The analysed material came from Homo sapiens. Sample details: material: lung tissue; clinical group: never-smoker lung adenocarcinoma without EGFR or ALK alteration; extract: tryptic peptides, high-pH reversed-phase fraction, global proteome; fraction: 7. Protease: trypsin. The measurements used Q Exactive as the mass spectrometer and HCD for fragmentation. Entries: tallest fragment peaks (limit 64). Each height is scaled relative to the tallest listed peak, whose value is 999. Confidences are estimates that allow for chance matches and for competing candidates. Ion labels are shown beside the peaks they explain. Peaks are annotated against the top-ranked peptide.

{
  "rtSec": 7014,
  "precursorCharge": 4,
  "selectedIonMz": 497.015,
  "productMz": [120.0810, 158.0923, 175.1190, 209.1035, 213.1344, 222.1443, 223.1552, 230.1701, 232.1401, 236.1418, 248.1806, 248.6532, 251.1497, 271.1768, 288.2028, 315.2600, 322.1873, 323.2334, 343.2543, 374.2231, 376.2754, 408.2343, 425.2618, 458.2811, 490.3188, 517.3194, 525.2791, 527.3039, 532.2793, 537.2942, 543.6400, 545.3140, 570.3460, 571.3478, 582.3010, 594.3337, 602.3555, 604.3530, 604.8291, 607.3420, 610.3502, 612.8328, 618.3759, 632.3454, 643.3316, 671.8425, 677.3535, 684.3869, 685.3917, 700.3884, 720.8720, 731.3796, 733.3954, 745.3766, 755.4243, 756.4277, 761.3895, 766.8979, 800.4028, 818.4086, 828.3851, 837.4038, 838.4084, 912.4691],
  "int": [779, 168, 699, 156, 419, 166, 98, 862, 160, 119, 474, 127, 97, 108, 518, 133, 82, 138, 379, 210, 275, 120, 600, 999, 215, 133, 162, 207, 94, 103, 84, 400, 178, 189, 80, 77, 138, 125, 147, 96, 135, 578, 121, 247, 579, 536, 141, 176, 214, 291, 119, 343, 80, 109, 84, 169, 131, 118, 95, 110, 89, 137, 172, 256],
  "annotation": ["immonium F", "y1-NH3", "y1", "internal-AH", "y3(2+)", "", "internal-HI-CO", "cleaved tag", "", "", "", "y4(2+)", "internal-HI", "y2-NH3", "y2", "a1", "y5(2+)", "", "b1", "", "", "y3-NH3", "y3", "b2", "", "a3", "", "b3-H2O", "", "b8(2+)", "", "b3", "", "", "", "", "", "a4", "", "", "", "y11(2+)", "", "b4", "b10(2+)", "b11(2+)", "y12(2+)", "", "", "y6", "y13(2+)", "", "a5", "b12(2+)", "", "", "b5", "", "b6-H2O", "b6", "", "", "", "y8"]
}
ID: [+229.1629]-IDSSEGVRPDGFAHIR
Assignment confidence: confident, 99%
PTMs: a TMT 6/10/11-plex tag on the N-terminus; Formula: C83[13C]4H138N25[15N]O27; Cleavages seen: 13 of 15; Taxon: Homo sapiens; Observed mass: 1984.031 Da; Order not shown by the fragments: V7-R8, P9-D10